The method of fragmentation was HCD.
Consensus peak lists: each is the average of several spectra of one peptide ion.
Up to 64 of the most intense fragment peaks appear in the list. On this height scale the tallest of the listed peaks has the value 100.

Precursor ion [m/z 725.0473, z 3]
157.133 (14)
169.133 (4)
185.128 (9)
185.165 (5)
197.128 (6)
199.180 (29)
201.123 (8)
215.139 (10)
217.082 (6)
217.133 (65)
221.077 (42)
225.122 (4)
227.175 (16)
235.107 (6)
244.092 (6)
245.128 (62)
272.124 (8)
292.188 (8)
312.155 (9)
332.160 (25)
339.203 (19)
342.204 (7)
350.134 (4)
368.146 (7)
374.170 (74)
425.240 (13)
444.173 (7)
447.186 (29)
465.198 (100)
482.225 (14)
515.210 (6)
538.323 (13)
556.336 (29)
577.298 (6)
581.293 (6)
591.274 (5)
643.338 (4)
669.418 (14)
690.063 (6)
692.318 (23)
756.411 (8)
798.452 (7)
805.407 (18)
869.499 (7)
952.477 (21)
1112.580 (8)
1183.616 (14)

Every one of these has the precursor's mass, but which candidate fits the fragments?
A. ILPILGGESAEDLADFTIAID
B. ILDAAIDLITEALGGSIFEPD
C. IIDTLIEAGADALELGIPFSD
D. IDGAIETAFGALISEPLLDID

Best fit: C
Count the b and y ions that match: 1 for A, 2 for B, 11 for C and 0 for D.

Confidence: secure, 99%
Ions assigned:
m/z 157.133: internal AL-CO
m/z 185.128: internal AL
m/z 197.128: internal TL-H2O
m/z 199.180: a2
m/z 215.139: internal TL
m/z 217.082: internal DT
m/z 217.133: internal PF-CO
m/z 221.077: y2
m/z 227.175: b2
m/z 235.107: internal FS
m/z 244.092: internal GAD
m/z 245.128: internal PF
m/z 332.160: internal PFS
m/z 342.204: b3
m/z 350.134: y3-H2O
m/z 368.146: y3
m/z 425.240: b4-H2O
m/z 447.186: y4-H2O
m/z 465.198: y4
m/z 538.323: b5-H2O
m/z 556.336: b5
m/z 669.418: b6
m/z 798.452: b7
m/z 869.499: b8
m/z 1112.580: b11
m/z 1183.616: b12